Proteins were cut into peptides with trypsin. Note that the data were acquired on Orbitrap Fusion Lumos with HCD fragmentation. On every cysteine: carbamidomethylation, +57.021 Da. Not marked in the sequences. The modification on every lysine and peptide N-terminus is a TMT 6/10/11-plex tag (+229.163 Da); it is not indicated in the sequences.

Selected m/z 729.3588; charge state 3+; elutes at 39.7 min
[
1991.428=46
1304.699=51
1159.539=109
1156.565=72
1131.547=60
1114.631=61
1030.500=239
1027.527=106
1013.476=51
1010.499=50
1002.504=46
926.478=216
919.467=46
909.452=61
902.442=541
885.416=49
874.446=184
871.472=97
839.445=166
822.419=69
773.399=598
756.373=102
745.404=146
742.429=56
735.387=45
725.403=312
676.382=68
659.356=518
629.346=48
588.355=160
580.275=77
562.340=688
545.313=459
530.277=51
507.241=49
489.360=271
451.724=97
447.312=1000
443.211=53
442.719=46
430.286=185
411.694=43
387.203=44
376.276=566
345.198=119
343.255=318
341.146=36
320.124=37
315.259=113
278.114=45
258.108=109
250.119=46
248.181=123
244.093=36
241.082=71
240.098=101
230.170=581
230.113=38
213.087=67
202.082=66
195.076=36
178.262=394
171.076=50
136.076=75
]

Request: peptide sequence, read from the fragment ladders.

The precursor's neutral mass is 2185.055 Da, given m/z 729.3588 and charge 3+.

y ions read from the C-terminal end; the starting point is water plus a proton (19.018):
y1 376.276: +357.258 = K(+229.16)
y2 447.312: +71.036 = A
y3 562.340: +115.028 = D
y4 725.403: +163.063 = Y
y5 839.445: +114.042 = N
y6 926.478: +87.033 = S
y7 1027.527: +101.049 = T
y8 1156.565: +129.038 = E
The gap from the last y ion to the whole peptide (MH+) is 1029.50, which corresponds to a gap that this step does not resolve

b series | from N-terminus | start H+ (1.007):
b1 343.255: +342.248 = L/I with the terminal +229.16
b2 430.286: +87.031 = S
b3 545.313: +115.027 = D
b4 659.356: +114.043 = N
b5 773.399: +114.043 = N
b6 902.442: +129.043 = E
b7 1030.500: +128.058 = Q
b8 1159.539: +129.039 = E

Matched to ISDNNEQETSNYDAK, 2185.054 Da calc. These steps cannot tell L from I.

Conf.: 99%
Annotation:
376.276 → y1
447.312 → y2
562.340 → y3
725.403 → y4
839.445 → y5
926.478 → y6
1027.527 → y7
1156.565 → y8
343.255 → b1
430.286 → b2
545.313 → b3
659.356 → b4
773.399 → b5
902.442 → b6
1030.500 → b7
1159.539 → b8
822.419 → y5-NH3
909.452 → y6-NH3
1010.499 → y7-NH3
756.373 → b5-NH3
885.416 → b6-NH3
1013.476 → b7-NH3
315.259 → a1
745.404 → a5
874.446 → a6
1002.504 → a7
1131.547 → a8
202.082 → int SN
230.113 → int EQ-CO
240.098 → int EQ-H2O
244.093 → int NE
250.119 → int NY-CO
258.108 → int EQ
278.114 → int NY
136.076 → Imm-Y
230.170 → whole tag